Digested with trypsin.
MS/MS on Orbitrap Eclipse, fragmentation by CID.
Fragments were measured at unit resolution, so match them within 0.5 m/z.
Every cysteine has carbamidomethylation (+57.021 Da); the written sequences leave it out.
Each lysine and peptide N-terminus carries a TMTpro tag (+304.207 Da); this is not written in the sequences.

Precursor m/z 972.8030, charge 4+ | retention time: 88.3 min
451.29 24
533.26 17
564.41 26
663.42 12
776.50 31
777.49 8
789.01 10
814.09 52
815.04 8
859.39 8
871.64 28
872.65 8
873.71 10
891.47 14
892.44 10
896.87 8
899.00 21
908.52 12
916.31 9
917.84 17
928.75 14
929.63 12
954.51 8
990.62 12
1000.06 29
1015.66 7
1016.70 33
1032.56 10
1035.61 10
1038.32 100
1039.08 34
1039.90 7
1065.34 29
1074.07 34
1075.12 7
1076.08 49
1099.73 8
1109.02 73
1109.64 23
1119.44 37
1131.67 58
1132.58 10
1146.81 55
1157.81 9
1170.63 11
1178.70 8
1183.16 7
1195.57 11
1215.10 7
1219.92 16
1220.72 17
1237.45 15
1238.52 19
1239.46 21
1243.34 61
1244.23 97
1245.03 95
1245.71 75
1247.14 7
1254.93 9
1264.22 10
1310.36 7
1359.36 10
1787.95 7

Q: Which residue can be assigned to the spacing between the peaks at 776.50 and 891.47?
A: They sit 114.97 apart, and that matches aspartate (D) (residue mass 115.03).

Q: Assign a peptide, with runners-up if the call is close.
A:
1. IDGNLVVRPYTPISSDDDKGFVDLVIK	very high

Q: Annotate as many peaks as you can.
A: 451.29 (y1); 564.41 (y2); 663.42 (y3); 776.50 (y4); 891.47 (y5); 990.62 (y6); 1178.70 (y16²⁺); 1359.36 (y19²⁺); 1119.44 (y25³⁺); 1157.81 (y26³⁺); 533.26 (b2); 916.31 (b6); 1015.66 (b7); 1016.70 (b16²⁺); 1131.67 (b18²⁺); 899.00 (b19³⁺); 917.84 (b20³⁺); 1000.06 (b22³⁺); 1038.32 (b23³⁺); 1076.08 (b24³⁺); 1109.02 (b25³⁺); 1146.81 (b26³⁺); 814.09 (y9²⁺ or y17-H2O³⁺); 1074.07 (b17²⁺ or y14²⁺); 777.49 (y4 M+1); 892.44 (y5 M+1)

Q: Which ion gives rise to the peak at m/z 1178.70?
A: m/z 1178.70 is due to y16²⁺, that is, the last 16 residues (PISSDDDKGFVDLVIK), charge 2+.

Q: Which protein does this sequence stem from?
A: NADH-cytochrome b5 reductase 3 (CYB5R3, P00387), residues 85 to 111.

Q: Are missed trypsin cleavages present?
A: 1 missed: after K19.

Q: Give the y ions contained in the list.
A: y1, y2, y3, y4, y5, y6, y16, y19, y25 and y26.